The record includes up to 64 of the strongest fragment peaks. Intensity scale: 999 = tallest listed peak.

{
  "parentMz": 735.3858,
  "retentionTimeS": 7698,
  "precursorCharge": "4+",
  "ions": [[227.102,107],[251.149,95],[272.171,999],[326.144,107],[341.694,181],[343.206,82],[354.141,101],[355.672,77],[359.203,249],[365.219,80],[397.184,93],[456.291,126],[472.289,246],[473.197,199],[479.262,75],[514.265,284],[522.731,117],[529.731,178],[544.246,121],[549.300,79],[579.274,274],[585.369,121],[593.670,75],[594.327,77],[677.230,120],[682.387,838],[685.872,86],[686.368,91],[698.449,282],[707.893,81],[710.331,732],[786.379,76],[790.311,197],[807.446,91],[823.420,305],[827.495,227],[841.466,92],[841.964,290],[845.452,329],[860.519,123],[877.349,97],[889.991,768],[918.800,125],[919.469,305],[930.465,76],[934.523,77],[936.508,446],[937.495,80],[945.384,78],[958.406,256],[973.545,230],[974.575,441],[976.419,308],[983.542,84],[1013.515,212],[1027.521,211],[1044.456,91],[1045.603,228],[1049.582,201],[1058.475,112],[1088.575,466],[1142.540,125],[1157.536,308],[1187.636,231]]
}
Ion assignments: 682.387 (y6); 889.991 (y16++); 1088.575 (y9); 845.452 (y7); 1187.636 (y10); 973.545 (y8); 341.694 (y6++); 456.291 (y4); 918.800 (y24+++); 1142.540 (b10-H2O); 841.466 (y15++); 343.206 (y3); 707.893 (y12++); 365.219 (internal VPPA); 594.327 (y10++); 593.670 (y16+++); 479.262 (internal PPAVN)
Putative peptide: ALSEC[Carbamidomethyl]YHLSVPPAVNLVDKYPELPAR (confidence 90%)
Calculated mass: 2937.5059 Da
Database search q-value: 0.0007
Measured neutral mass: 2937.514 Da

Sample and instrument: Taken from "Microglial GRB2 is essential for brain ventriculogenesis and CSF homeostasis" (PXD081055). organism=Mus musculus. Sample details: material: whole brain; genotype: microglia-specific Grb2 knockout (Cx3cr1-Cre Grb2 fl/fl); health: hydrocephalus. For digestion, trypsin was used. The spectra come from Q Exactive Plus, and fragmentation was by HCD.